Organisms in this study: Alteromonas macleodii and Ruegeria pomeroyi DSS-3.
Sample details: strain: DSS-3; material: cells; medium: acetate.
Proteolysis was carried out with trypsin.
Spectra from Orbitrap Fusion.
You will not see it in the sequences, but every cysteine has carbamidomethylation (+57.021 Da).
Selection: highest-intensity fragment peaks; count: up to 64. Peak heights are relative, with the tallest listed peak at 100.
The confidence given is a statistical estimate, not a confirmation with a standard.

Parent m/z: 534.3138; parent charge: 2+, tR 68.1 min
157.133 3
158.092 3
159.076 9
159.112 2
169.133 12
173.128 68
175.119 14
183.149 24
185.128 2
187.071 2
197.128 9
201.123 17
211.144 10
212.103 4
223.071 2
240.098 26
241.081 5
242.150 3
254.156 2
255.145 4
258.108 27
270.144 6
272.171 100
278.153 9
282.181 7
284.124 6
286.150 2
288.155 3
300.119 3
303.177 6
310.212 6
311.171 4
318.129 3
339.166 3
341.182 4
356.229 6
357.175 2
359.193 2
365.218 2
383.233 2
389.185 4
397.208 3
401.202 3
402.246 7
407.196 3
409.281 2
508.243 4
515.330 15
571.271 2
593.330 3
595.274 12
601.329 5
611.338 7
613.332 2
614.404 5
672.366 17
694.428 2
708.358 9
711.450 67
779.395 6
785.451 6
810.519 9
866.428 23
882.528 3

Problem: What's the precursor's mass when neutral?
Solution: 1066.613 Da, from (m/z − 1.00728) × 2.

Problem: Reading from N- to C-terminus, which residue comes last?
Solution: It is arginine (R).

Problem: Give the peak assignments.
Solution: y7 (711.450); b2 (258.108); b2-H2O (240.098); y5 (515.330); y1 (175.119); y8 (810.519); y4 (402.246); internal PVL (310.212); y3 (303.177); y7++ (356.229); b2-NH3 (241.081); b3-H2O (339.166); y1-NH3 (158.092); b3 (357.175); internal VPVL (409.281); y3-NH3 (286.150); y7-NH3 (694.428)

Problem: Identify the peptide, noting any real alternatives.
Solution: {"EQVPVLVAGR": "99%"}
Probably mixed in: DAPIATLDPR (2+), giving b2 (187.071); y2 (272.171); b3 (284.124); b4 (397.208); y5 (601.329); y6 (672.366); y7 (785.451)